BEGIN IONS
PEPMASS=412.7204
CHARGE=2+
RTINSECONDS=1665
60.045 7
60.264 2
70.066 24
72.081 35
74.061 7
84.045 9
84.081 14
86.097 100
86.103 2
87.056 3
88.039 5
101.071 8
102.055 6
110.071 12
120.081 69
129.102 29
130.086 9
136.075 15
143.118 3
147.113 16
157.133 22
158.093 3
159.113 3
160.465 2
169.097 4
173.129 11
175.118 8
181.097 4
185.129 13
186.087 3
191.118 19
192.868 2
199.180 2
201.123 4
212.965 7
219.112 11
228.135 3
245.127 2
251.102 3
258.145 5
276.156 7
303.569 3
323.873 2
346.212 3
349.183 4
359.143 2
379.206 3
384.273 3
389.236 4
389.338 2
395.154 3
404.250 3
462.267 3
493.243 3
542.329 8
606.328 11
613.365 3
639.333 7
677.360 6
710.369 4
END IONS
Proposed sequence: FALM(+15.99)AQK 99%
Modifications: oxidation on M4
Theoretical neutral mass: 823.4262 Da
Mass error: +0.0 ppm
Cleavages seen: 5 of 6
From protein: Complex I assembly factor ACAD9, mitochondrial (ACAD9, A0A3Q1MP25)
Protein positions: 345-351
Neutral mass: 823.426 Da
Stretches of unproven order: A5-Q6
Annotated peaks:
ion	m/z
immonium Q-NH3	84.045
immonium K-NH3	84.081
immonium L/I	86.097
immonium Q	101.071
immonium F	120.081
y1-H2O	129.102
y1-NH3	130.086
y1	147.113
int AL-CO	157.133
int AL	185.129
a2	191.118
b2	219.112
y2-NH3	258.145
y3	346.212
y4	493.243
y5-CH4SO	542.329
y5	606.328
y6-CH4SO	613.365
y6	677.360

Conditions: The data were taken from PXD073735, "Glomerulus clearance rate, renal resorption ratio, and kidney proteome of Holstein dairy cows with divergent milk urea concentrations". The sample originates from Bos taurus. Sample conditions: strain: German Holstein; material: kidney cortex and medulla; medium: total mixed ration, 15% crude protein. Protease: trypsin. The spectra were recorded on Q Exactive HF.